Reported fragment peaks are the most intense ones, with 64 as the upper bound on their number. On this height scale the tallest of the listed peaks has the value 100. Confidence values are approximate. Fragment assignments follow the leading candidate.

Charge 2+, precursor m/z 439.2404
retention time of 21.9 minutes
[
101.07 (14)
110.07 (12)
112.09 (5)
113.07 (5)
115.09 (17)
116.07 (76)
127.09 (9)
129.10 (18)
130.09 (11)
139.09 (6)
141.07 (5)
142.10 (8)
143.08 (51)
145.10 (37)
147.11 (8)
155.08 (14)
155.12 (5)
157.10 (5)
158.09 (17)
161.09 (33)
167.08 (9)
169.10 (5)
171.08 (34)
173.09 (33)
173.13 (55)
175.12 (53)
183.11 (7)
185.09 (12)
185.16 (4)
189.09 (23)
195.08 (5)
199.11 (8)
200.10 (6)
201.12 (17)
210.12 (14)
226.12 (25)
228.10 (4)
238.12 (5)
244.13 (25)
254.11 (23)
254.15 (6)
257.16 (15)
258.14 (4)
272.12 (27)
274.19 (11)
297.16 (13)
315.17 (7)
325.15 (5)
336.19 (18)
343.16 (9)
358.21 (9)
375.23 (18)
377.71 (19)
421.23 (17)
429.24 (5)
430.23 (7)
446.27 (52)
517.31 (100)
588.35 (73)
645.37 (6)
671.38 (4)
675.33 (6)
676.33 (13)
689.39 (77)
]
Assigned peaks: y1 +R at 175.12 | y2 +V at 274.19 | y3 +T at 375.23 | y4 +A at 446.27 | y5 +A at 517.31 | y6 +A at 588.35 | y7 +T at 689.39 | b2 +ST at 189.09 | y1-NH3 at 158.09 | y2-NH3 at 257.16 | y3-NH3 at 358.21 | y4-NH3 at 429.24 | y7-H2O at 671.38 | y7-H2O^2 at 336.19 | b2-H2O at 171.08 | b3-H2O at 272.12 | b4-H2O at 343.16 | a2 at 161.09 | parent-H2O^2 at 430.23 | int(AA-CO) at 115.09 | int(AA) at 143.08 | int(TA-CO) at 145.10 | int(TA-H2O) at 155.08 | int(TA) at 173.09 | int(TV-CO) at 173.13 | int(TV-H2O) at 183.11 | int(TV) at 201.12 | int(TAA-H2O) at 226.12 | int(TAA) at 244.13 | int(TAAA) at 315.17 | imm(R-NH3) at 112.09
Possible identities:
  STTAAATVR	99%
PTMs: none
Elemental formula: C35H64N12O14
Mass error: -0.3 ppm
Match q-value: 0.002
Measured neutral mass: 876.466 Da
Order not shown by the fragments: S1-T2

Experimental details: Sampled organism(s): Brugia malayi. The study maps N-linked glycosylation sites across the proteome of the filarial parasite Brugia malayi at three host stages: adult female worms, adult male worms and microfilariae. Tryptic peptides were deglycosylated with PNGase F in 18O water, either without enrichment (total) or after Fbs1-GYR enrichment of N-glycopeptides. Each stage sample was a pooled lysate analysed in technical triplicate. The sample: material: microfilariae; time: microfilariae; treatment: PNGase F deglycosylation in 18O water; extract: total tryptic peptides (no enrichment). Enzyme: trypsin. Mass spectrometer Q Exactive, fragmentation HCD.